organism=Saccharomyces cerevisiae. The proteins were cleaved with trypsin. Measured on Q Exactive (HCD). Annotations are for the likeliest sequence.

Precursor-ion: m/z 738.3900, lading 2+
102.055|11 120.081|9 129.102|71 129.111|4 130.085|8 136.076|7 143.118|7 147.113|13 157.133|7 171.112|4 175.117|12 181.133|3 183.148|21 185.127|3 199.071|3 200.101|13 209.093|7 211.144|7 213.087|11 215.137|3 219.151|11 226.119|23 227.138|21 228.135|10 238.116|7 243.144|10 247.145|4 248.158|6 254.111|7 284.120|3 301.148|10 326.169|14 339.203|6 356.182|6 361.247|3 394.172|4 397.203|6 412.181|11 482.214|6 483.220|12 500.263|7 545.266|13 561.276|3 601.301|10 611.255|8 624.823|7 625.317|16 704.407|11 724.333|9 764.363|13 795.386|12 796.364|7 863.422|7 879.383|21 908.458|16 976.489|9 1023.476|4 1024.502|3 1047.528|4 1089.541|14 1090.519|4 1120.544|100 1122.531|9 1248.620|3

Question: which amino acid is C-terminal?
Arginine [R].

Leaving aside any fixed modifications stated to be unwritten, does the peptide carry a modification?
Yes: carbamidomethylation on C10.

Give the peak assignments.
y9 = 1120.54 | y7 = 908.46 | int(PDI) = 326.17 | y6 = 795.39 | y1 = 175.12 | immonium E = 102.06 | b2 = 228.14 | y5 = 724.33 | immonium F = 120.08 | y4 = 611.26 | y10(2+) = 624.82 | y3 = 482.21 | int(PDIA) = 397.20 | b3-NH3 = 339.20 | y8 = 1023.48 | immonium R = 129.11 | y10 = 1248.62

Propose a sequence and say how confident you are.
LNKPDIAIEC(cam)FR
ID confidence: 0.90

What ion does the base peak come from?
The m/z 1120.544 peak is y9, meaning the last 9 residues (PDIAIECFR), charge 1+.